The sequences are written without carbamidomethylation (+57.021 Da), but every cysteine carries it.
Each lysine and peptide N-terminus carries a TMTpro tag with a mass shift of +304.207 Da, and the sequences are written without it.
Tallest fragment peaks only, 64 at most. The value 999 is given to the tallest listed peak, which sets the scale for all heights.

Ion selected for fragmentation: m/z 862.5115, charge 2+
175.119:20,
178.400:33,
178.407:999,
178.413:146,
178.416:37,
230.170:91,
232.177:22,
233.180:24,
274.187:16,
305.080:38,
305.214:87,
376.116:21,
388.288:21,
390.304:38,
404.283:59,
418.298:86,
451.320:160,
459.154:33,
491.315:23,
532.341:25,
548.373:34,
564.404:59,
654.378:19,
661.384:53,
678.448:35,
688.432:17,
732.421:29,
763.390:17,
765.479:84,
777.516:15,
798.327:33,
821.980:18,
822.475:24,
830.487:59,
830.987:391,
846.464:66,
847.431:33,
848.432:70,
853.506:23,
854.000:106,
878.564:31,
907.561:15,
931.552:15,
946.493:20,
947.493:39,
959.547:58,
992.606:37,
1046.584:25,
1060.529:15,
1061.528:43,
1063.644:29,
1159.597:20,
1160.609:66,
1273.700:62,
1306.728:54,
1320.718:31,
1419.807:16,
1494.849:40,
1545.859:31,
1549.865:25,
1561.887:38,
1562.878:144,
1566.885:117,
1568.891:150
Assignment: LNEANLSNLK (prob. 99%)
Elemental formula: C63[13C]14H132N16[15N]4O23; Matched intensity: 27%; Bond coverage: 9 of 9; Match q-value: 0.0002; Protein match: Proteasome activator complex subunit 1 (PSME1, Q06323); Position in protein: 49-58; Species: Homo sapiens; Peptide ends: one end was not made by the enzyme; Order not fixed by the main ion series: none
Assignments:
175.119:20 [unknown],
178.400:33 [unknown],
178.407:999 [unknown],
178.413:146 [unknown],
178.416:37 [unknown],
230.170:91 [unknown],
232.177:22 [unknown],
233.180:24 [unknown],
274.187:16 [unknown],
305.080:38 [unknown],
305.214:87 [whole tag],
376.116:21 [unknown],
388.288:21 [unknown],
390.304:38 [a1],
404.283:59 [unknown],
418.298:86 [b1],
451.320:160 [y1],
459.154:33 [unknown],
491.315:23 [unknown],
532.341:25 [b2],
548.373:34 [unknown],
564.404:59 [y2],
654.378:19 [unknown],
661.384:53 [b3],
678.448:35 [y3],
688.432:17 [unknown],
732.421:29 [b4],
763.390:17 [unknown],
765.479:84 [y4],
777.516:15 [unknown],
798.327:33 [unknown],
821.980:18 [unknown],
822.475:24 [unknown],
830.487:59 [unknown],
830.987:391 [unknown],
846.464:66 [b5],
847.431:33 [unknown],
848.432:70 [unknown],
853.506:23 [precursor-H2O++],
854.000:106 [precursor-NH3++],
878.564:31 [y5],
907.561:15 [unknown],
931.552:15 [a6],
946.493:20 [unknown],
947.493:39 [unknown],
959.547:58 [b6],
992.606:37 [y6],
1046.584:25 [b7],
1060.529:15 [unknown],
1061.528:43 [unknown],
1063.644:29 [y7],
1159.597:20 [unknown],
1160.609:66 [unknown],
1273.700:62 [b9],
1306.728:54 [y9],
1320.718:31 [unknown],
1419.807:16 [unknown],
1494.849:40 [unknown],
1545.859:31 [unknown],
1549.865:25 [unknown],
1561.887:38 [unknown],
1562.878:144 [unknown],
1566.885:117 [unknown],
1568.891:150 [unknown]

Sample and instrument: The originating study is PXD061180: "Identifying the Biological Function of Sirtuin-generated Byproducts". The sample derives from Homo sapiens. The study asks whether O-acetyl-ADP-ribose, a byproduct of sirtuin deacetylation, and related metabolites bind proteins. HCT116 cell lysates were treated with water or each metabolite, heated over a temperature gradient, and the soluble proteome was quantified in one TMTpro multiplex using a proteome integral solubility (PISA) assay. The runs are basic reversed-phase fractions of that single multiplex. The peptides result from digestion with trypsin. For these measurements the instrument was Orbitrap Fusion Lumos and fragmentation was done by HCD.